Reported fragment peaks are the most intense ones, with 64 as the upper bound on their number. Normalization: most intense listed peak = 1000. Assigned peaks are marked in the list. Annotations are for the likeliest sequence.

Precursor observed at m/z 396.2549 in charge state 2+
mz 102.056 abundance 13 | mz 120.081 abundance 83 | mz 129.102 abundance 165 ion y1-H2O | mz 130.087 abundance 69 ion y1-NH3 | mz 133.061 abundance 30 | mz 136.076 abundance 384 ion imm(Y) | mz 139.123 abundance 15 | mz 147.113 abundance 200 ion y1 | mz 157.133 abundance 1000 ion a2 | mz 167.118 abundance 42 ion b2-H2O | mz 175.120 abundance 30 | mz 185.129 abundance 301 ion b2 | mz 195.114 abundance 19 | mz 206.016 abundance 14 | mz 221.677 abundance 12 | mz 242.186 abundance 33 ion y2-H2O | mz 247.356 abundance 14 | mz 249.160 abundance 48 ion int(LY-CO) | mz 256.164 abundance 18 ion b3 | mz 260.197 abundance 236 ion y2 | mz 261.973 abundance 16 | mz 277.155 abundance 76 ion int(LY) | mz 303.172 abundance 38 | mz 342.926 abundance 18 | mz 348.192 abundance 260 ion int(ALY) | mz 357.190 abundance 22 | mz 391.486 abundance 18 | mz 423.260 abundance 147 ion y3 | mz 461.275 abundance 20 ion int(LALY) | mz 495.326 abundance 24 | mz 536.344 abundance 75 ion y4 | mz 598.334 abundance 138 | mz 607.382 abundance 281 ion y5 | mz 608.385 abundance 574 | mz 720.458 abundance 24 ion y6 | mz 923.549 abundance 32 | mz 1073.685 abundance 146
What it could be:
  ALALYLK [99%]
Modifications: none
Chemical formula: C39H66N8O9
Error: -0.0 ppm
Intensity explained: 73%
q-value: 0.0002
Protein: GH13165p (Rsph4a, Q9W1D3)
Residues: 527-533
Protein's organism: Drosophila melanogaster

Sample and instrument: The biological material was derived from Drosophila melanogaster. Recorded for this sample: strain: w1118; material: sperm from seminal vesicles; time: 7 days old; medium: cornmeal medium. Proteins were subjected to digestion with trypsin. These spectra were measured on Q Exactive.